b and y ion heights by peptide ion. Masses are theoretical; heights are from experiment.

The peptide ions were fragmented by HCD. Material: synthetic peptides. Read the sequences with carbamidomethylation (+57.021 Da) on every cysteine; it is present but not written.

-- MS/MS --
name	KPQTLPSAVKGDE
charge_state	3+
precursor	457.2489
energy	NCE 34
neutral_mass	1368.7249
148.060 | 0.200 [y1+]; 226.155 | 0.280 [b2+]; 228.134 | 0.030 [b4++]; 263.087 | 0.030 [y2+]; 274.140 | 0.020 [y5++]; 284.676 | 0.010 [b5++]; 309.658 | 0.010 [y6++]; 320.109 | 0.020 [y3+];
333.203 | 0.020 [b6++]; 354.214 | 0.150 [b3+]; 401.701 | 0.640 [y8++]; 448.204 | 0.760 [y4+]; 455.261 | 0.940 [b4+]; 547.272 | 0.360 [y5+]; 568.345 | 1.000 [b5+]; 611.843 | 0.020 [b12++];
618.309 | 0.260 [y6+]; 705.341 | 0.440 [y7+]; 752.430 | 0.060 [b7+]; 802.394 | 0.220 [y8+]; 823.467 | 0.020 [b8+]

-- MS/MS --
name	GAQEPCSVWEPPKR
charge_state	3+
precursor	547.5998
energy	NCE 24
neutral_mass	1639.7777
129.066 | 0.090 [b2+]; 249.163 | 0.040 [y4++]; 257.124 | 0.110 [b3+]; 386.167 | 0.100 [b4+]; 406.724 | 0.020 [y6++]; 497.319 | 0.130 [y4+]; 499.775 | 0.020 [y8++]; 579.790 | 0.030 [y9++];
626.362 | 0.040 [y5+]; 628.316 | 1.000 [y10++]; 692.838 | 0.220 [y11++]; 756.867 | 0.100 [y12++]; 812.441 | 0.070 [y6+]; 998.542 | 0.020 [y8+]

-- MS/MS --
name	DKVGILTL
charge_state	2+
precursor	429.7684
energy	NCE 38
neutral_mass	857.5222
132.102 | 1.000 [y1+]; 233.150 | 0.770 [y2+]; 244.129 | 0.310 [b2+]; 343.198 | 0.240 [b3+]; 400.219 | 0.200 [b4+]; 513.303 | 0.420 [b5+]; 626.387 | 0.090 [b6+]; 727.435 | 0.010 [b7+]

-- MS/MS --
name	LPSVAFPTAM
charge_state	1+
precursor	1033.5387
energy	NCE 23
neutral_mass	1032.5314
419.196 | 0.460 [y4+]; 468.282 | 0.100 [b5+]; 566.264 | 0.240 [y5+]; 615.350 | 1.000 [b6+]; 637.301 | 0.080 [y6+]; 712.403 | 0.080 [b7+]; 813.451 | 0.100 [b8+]; 884.488 | 0.410 [b9+];
920.455 | 0.050 [y9+]